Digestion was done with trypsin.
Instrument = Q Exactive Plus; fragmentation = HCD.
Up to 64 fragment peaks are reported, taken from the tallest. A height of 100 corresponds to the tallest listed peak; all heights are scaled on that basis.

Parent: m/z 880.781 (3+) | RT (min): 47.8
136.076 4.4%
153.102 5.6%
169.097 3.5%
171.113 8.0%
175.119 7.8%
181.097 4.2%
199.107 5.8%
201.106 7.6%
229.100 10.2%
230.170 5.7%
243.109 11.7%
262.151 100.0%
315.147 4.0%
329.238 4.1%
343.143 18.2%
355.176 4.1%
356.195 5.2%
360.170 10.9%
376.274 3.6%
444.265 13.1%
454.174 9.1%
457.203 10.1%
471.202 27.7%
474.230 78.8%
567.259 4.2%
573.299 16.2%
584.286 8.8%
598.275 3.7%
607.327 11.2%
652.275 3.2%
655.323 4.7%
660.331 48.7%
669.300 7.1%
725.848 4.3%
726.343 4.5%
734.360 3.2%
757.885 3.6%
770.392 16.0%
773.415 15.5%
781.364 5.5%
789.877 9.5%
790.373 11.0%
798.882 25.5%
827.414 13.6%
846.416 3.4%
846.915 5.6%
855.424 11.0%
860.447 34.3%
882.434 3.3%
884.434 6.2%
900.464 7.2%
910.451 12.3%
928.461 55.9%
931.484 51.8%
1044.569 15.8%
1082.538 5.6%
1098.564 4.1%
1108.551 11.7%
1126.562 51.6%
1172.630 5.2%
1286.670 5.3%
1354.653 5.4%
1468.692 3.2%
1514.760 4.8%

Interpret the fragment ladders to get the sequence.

The precursor appears at m/z 880.781 with charge 3+; its neutral mass is 2639.321 Da.

y fragments, read from the C-terminus, starting with one water and one proton (19.018):
y1 175.119: +156.101 = R
y2 262.151: +87.032 = S
y4 474.230: +212.079 = a gap that fits D + P (order open)
y5 573.299: +99.069 = V
y6 660.331: +87.032 = S
y7 773.415: +113.084 = L/I
y8 860.447: +87.032 = S
y9 931.484: +71.037 = A
y10 1044.569: +113.085 = L/I
y11 1172.630: +128.061 = Q
y12 1286.670: +114.040 = N
y14 1514.760: +228.090 = a gap that fits M + P, or N + N (order open)
From the final y ion to the whole peptide (MH+): 1125.57 = a gap, not read here

Take a proton (1.007) as the start and read the b series from the N-terminus:
b1 329.238: +328.231 = V with the terminal +229.16
b2 444.265: +115.027 = D
b3 607.327: +163.062 = Y
b4 770.392: +163.065 = Y
b5 827.414: +57.022 = G
b6 928.461: +101.047 = T
b8 1126.562: +198.101 = a gap that fits P + T (order open)
b10 1354.653: +228.091 = a gap that fits M + P, or N + N (order open)
b11 1468.692: +114.039 = N

Together the steps give [TMT6plex]-VDYYGT<198.101><228.091>NQLASLSV<212.079>SR, with each open stretch written as its mass. I and L are not distinguished.

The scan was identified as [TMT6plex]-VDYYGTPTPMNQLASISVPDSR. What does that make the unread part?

The gap of 198.101 is PT, calculated 198.100.
The gap of 228.091 is PM, calculated 228.093.
The gap of 212.079 is PD, calculated 212.080.
Total: 2639.310 Da calculated, 2639.321 Da from the precursor.

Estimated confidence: firm
Explained peaks: immonium Y (136.076); internal TP-CO (171.113); y1 (175.119); internal TP-H2O (181.097); internal TP (199.107); internal PM-CO (201.106); internal PM (229.100); tag ion (230.170); internal NQ (243.109); y2 (262.151); b1 (329.238); internal PMN (343.143); internal NQL (356.195); b2 (444.265); y4-NH3 (457.203); internal PMNQ (471.202); y4 (474.230); y5 (573.299); internal PMNQL (584.286); b3 (607.327); internal PMNQLA (655.323); y6 (660.331); internal PTPMNQ (669.300); y14 2+ (757.885); b4 (770.392); y7 (773.415); b5 (827.414); y8 (860.447); a6 (900.464); b6-H2O (910.451); b6 (928.461); y9 (931.484); y10 (1044.569); a8 (1098.564); b8-H2O (1108.551); b8 (1126.562); y11 (1172.630); y12 (1286.670); b10 (1354.653); b11 (1468.692); y14 (1514.760)